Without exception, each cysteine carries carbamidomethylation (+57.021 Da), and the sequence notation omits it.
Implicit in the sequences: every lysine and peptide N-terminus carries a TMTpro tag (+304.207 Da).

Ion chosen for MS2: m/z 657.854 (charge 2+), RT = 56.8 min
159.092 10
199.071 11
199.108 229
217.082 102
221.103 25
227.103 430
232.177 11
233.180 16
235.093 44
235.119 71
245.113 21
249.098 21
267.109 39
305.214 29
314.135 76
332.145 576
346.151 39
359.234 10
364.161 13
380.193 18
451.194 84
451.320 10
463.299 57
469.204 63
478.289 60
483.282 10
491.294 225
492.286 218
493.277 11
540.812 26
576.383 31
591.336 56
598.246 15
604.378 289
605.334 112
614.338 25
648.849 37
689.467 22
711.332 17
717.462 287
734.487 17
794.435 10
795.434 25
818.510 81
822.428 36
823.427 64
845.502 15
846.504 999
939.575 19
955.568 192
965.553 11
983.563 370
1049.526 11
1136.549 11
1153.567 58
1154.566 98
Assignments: 235.09: y2 +ES | 332.15: y3 +P | 469.20: y4 +H | 598.25: y5 +E | 711.33: y6 +L | 491.29: b1 +W | 604.38: b2 +I | 717.46: b3 +L | 846.50: b4 +E | 983.56: b5 +H | 492.29: b5++ | 540.81: b6++ +P | 605.33: b7++ +E | 217.08: y2-H2O | 314.14: y3-H2O | 451.19: y4-H2O | 965.55: b5-H2O | 483.28: b5-H2O++ | 463.30: a1 | 576.38: a2 | 689.47: a3 | 818.51: a4 | 955.57: a5 | 648.85: p-H2O++ | 199.11: PE-CO internal | 227.10: PE internal | 235.12: HP internal | 249.10: EH-H2O internal | 267.11: EH internal | 346.15: EHP-H2O internal | 364.16: EHP internal | 380.19: LEH internal | 493.28: ILEH internal | 159.09: imm. W | 305.21: cleaved tag
Possible sequences:
#1 WILEHPES, firm
Mods: only the fixed ones
Chemical formula: C55[13C]7H92N12[15N]2O17
Monoisotopic mass: 1313.6940 Da
Intensity explained: 89%
Bond coverage: 7 of 7
Protein: Glycogen debranching enzyme (Agl, F8VPN4)
Location: 227-234
Residues whose order the peaks leave open: none

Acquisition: The sample analysed here came from Mus musculus. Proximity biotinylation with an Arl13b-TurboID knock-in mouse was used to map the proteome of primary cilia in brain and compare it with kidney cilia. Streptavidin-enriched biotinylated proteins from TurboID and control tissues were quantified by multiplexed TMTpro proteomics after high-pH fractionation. The sample: extract: streptavidin-enriched biotinylated proteins; fraction: fraction 5. Enzyme: trypsin. MS/MS fragmentation: HCD.